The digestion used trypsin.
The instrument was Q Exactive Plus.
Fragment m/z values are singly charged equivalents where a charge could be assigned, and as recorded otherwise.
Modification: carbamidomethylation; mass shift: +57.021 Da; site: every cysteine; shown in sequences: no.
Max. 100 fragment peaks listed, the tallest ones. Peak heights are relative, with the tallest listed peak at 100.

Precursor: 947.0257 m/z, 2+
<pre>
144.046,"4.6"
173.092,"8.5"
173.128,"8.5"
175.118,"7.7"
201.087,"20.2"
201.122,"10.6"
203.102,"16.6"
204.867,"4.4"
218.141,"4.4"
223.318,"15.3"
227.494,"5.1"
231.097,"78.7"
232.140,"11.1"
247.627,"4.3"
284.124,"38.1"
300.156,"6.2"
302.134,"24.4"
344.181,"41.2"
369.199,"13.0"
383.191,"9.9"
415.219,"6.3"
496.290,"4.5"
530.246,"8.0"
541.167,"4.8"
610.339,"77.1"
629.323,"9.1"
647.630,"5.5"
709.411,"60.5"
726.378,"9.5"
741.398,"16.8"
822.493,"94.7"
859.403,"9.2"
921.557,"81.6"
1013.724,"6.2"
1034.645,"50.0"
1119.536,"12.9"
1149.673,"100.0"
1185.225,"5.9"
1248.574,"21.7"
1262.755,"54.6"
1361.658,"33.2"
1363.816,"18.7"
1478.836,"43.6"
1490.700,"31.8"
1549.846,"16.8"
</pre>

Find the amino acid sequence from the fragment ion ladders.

Precursor (2+) at m/z 947.0257: neutral mass 1892.037 Da.

Series: y; read from: C-terminus; start: water plus a proton (19.018):
y1 175.118: +156.100 = R
y2 232.140: +57.022 = G
y3 369.199: +137.059 = H
y? 610.339: +241.140 = a gap that fits L/I + Q (order open)
y? 709.411: +99.072 = V
y? 822.493: +113.082 = L/I
y? 921.557: +99.064 = V
y? 1034.645: +113.088 = L/I
y? 1149.673: +115.028 = D
y? 1262.755: +113.082 = L/I
y? 1363.816: +101.061 = T
y? 1478.836: +115.020 = D
Taking the last y ion from MH+ leaves 414.21 = an unresolved gap

b series, read from the N-terminus, starting from a proton (1.007):
b2 231.097: +230.090 = a gap that fits E + T, or M + V (order open)
b3 344.181: +113.084 = L/I
b4 415.219: +71.038 = A
b5 530.246: +115.027 = D
b? 859.403: +329.157 = an unresolved gap

These steps get as far as [gap 230.090]LADTLDLVLV[gap 241.140]HGR, leaving the gaps open. I and L are not distinguished.

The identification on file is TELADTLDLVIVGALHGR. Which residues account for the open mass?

Gap 230.090 -> TE (230.090)
Gap 241.140 -> GAL (241.143)
The peptide's calculated mass is 1892.037 Da.

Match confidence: 99%
Peak assignments:
ion	m/z
y1	175.118
y2	232.140
y3	369.199
y6	610.339
y7	709.411
y8	822.493
y9	921.557
y10	1034.645
y11	1149.673
y12	1262.755
y13	1363.816
y14	1478.836
b2	231.097
b3	344.181
b4	415.219
b5	530.246
b8	859.403
a2	203.102
int. LAD	300.156